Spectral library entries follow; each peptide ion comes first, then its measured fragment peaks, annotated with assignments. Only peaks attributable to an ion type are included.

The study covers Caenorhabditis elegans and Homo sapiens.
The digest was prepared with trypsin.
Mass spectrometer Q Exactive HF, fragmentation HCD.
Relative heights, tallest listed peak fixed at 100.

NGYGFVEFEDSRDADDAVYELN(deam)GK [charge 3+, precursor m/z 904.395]
186.123; 10 y2-H2O | 193.097; 9 internal-GY-CO | 204.134; 100 y2 | 221.091; 10 internal-GY | 293.111; 15 internal-YE
301.150; 13 y3-H2O | 317.122; 12 b3-H2O | 318.107; 24 b3-NH3 | 319.161; 84 y3 | 335.134; 59 b3
375.130; 20 b4-NH3 | 392.154; 14 b4 | 414.235; 11 y4-H2O | 432.244; 40 y4 | 522.195; 12 b5-NH3
543.277; 9 y5-H2O | 561.290; 16 y5 | 724.354; 27 y6 | 777.356; 9 y14 2+ | 894.453; 12 y8
1009.488; 9 y9 | 1028.447; 10 y18-H2O 2+ | 1037.454; 17 y18 2+ | 1086.979; 17 y19 2+ | 1189.040; 20 y21 2+
ID confidence: 0.99